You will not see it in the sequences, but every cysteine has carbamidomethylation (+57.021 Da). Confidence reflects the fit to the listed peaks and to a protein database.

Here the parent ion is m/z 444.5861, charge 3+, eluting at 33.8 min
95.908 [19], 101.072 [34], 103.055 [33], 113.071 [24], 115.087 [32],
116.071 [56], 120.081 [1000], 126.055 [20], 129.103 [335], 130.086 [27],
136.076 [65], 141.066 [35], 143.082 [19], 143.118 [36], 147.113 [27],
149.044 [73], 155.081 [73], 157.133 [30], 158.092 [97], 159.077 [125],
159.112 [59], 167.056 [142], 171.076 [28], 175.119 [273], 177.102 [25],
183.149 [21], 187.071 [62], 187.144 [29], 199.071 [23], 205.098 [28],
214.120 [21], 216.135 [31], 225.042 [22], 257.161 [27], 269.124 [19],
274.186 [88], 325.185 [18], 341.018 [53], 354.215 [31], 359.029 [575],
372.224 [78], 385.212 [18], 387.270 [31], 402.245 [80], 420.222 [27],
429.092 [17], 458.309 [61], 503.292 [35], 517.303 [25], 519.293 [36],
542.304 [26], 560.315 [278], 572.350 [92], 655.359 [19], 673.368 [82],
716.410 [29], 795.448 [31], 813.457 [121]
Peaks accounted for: y1+ at 175.12, y2+ at 274.19, y3+ at 402.25, y4+ at 503.29, y5+ at 560.32, y7+ at 716.41, y8+ at 813.46, b2+ at 205.10, b4+ at 420.22, b5+ at 519.29, b7+ at 673.37, y1-NH3+ at 158.09, y2-NH3+ at 257.16, y5-H2O+ at 542.30, y8-H2O+ at 795.45, b7-H2O+ at 655.36, a2+ at 177.10, int GT-H2O at 141.07, int PG at 155.08, int GT at 159.08, int GVG at 214.12, int SK at 216.14, int GSKV at 372.22, Imm-Q at 101.07, Imm-F at 120.08
Possible identities:
* FGSKVPGVGTQVR - 0.99
Mods: none
Molecular formula: C59H98N18O17
Calculated mass: 1330.7357 Da
Matched intensity: 56%
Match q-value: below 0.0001
Neutral mass: 1330.736 Da
Order not shown by the fragments: F1-G2, S3-K4

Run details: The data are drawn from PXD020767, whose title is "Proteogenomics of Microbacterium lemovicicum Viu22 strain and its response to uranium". The sample was prepared from Microbacterium sp. LEw-1055. Experimental condition: strain: Viu22. The protease used was trypsin. Which instrument? Q Exactive HF.